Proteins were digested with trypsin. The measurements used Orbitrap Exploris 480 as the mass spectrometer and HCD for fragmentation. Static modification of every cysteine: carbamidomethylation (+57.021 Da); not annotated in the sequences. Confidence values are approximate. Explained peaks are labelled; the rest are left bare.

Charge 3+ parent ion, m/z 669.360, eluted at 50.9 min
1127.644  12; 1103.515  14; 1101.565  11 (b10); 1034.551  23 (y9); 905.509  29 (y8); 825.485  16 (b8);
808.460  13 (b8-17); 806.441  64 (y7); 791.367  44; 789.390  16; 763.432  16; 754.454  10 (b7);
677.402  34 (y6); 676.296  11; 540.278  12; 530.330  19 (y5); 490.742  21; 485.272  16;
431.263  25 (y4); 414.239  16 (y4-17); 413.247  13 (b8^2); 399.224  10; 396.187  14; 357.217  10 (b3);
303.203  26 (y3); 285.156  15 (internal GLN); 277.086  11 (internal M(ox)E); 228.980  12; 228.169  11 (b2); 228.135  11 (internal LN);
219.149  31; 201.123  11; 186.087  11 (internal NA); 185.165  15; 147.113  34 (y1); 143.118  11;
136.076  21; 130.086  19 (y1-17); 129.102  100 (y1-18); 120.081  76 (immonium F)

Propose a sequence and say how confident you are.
{"VKELGLNAM(ox)EVEFVQGVK": "very high"}

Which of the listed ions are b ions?
b2, b3, b7, b8 and b10.

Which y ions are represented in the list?
y1, y3, y4, y5, y6, y7, y8 and y9.